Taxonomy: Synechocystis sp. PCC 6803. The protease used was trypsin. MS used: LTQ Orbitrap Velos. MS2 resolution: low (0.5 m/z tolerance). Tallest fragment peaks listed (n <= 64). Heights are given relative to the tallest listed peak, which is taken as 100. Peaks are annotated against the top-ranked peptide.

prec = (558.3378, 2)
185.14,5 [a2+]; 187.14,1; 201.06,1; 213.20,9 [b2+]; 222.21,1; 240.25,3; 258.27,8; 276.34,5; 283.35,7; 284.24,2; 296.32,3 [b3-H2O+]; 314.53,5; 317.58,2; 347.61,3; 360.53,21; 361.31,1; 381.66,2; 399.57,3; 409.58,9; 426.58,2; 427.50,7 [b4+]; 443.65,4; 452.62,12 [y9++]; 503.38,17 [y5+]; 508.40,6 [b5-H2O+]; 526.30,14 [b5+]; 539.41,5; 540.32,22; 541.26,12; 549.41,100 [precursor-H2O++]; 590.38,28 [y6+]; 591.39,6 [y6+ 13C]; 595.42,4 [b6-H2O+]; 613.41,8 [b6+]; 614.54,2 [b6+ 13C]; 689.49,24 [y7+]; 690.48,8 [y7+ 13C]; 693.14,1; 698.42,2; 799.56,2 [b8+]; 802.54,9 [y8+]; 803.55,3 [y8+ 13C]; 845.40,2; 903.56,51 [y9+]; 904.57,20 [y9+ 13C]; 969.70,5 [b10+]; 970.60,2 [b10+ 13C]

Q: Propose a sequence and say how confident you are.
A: LVTLVSGEGLK - very strong

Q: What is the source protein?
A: NAD(P)H-quinone oxidoreductase chain 5 (ndhF, Q55429), residues 643 to 653.

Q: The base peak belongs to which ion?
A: The peak at m/z 549.41 is the ion precursor-H2O++, which here means the whole peptide after loss of water.